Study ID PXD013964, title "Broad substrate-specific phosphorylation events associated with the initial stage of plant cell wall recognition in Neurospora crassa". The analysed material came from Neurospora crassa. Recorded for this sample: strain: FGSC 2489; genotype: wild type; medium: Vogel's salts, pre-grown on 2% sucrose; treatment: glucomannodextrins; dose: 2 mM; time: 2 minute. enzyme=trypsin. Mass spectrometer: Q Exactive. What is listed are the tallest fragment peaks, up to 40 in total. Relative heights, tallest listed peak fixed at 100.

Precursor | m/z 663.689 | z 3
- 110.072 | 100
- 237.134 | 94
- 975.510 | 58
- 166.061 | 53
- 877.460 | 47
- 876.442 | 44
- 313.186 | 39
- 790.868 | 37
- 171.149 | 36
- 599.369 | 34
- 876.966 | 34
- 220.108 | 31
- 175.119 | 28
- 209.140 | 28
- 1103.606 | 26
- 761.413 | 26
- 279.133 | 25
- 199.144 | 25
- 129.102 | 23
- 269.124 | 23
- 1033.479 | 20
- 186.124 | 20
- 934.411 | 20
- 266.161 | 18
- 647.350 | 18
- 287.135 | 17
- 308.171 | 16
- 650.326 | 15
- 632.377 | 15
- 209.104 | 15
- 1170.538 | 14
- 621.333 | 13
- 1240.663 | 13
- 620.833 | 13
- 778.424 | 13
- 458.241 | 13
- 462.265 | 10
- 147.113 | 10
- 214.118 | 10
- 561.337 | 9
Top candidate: VHAEIAQHKVDEAVTSVR - 0.99
Modifications: none; Monoisotopic mass: 1988.0439 Da; Share of listed intensity explained: 59%; Bond coverage: 12 of 17; Source protein: MICOS complex subunit (NCU02064, Q7SEZ9); Residues: 252-269; Organism: Neurospora crassa
Marked peaks:
mz,ion
110.072,Imm-H
175.119,y1
209.104,int. HA
209.140,a2
237.134,b2
266.161,int. HK
308.171,b3
313.186,int. IAQ
462.265,y4
561.337,y5
620.833,y11^2
621.333,b6
632.377,y6
761.413,y7
876.442,y8
876.966,y16^2
877.460,y16^2+i
975.510,y9
1103.606,y10
1240.663,y11